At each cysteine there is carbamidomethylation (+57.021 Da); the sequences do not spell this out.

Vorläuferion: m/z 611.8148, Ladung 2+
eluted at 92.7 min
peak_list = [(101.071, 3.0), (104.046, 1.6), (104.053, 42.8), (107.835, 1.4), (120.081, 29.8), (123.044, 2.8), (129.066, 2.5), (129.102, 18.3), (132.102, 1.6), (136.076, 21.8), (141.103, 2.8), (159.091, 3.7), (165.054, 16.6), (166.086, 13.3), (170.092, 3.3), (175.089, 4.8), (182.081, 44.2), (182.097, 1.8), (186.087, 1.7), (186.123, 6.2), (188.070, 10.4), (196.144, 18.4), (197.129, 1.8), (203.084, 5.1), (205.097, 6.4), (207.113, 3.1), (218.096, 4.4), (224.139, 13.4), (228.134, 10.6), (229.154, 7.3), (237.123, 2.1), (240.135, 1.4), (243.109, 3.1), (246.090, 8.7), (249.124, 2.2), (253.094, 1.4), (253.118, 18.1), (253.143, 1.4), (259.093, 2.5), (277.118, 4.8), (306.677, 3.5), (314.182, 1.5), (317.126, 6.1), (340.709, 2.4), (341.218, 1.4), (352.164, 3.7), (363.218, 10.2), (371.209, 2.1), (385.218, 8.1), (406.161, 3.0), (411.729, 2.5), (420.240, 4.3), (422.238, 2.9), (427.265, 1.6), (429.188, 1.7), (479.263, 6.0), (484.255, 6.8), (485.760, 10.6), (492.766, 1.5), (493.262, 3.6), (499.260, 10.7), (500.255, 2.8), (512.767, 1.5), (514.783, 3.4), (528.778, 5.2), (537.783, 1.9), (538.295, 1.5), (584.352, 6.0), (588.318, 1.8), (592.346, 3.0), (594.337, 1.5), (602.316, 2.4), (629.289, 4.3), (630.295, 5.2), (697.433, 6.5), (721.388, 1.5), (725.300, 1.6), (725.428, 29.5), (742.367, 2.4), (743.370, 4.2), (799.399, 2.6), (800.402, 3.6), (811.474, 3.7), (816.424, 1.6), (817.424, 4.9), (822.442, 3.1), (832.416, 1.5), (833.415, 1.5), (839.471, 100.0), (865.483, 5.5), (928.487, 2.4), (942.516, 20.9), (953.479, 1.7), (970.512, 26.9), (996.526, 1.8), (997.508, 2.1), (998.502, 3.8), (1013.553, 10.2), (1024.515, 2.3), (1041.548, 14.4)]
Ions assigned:
182.081: y(1)
253.118: y(2)
385.218: b(3)
499.260: b(4)
306.677: b(5)^2
725.428: b(6)
363.218: b(6)^2
839.471: b(7)
420.240: b(7)^2
970.512: b(8)
485.760: b(8)^2
1041.548: b(9)
594.337: b(5)-H2O
822.442: b(7)-NH3
411.729: b(7)-NH3^2
953.479: b(8)-NH3
1024.515: b(9)-NH3
512.767: b(9)-NH3^2
697.433: a(6)
811.474: a(7)
942.516: a(8)
1013.553: a(9)
175.089: int(MA-CO)
203.084: int(MA)
218.096: int(NM-CO)
228.134: int(NL)
246.090: int(NM)
317.126: int(NMA)
341.218: int(NLL)
104.053: immonium M
136.076: immonium Y
Proposed sequence: RLDNLLNMAY - very strong, 99%
Mods: none
Elemental formula: C53H87N15O16S
Monoisotopic mass: 1221.6176 Da
Explained intensity: 59%
Precursor neutral mass: 1221.615 Da

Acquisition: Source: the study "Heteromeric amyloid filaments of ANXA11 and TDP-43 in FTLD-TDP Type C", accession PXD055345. Sample species: Homo sapiens. Conditions of this sample: material: prefrontal cortex, sarkosyl-insoluble filament extract; clinical group: FTLD-TDP type C; extract: sarkosyl-insoluble, chymotrypsin digest; fraction: 1. Proteolysis was carried out with chymotrypsin. Spectra were acquired by HCD fragmentation; the instrument was Q Exactive Plus.